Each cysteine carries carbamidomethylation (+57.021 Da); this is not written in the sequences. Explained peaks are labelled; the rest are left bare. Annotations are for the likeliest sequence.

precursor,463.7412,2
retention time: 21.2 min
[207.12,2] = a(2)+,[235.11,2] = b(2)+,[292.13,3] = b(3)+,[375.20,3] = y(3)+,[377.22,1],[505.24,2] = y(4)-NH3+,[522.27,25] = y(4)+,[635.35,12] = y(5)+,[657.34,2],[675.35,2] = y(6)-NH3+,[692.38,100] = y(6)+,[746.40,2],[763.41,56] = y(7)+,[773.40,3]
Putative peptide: YAGLFEAR (0.99)
Formula: C43H63N11O12
Mass error: +2.2 ppm
Explained intensity: 96%
Cleavages seen: 5 of 7
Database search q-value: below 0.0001
Order not fixed by the main ion series: E6-R8

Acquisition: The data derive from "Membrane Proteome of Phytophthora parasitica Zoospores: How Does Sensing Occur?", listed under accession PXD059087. The sample originates from Phytophthora nicotianae. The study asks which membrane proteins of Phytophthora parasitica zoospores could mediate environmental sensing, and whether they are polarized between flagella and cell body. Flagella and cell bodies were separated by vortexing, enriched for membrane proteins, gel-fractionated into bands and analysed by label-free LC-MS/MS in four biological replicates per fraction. The peptides result from digestion with trypsin. Mass spectrometer used: timsTOF Pro.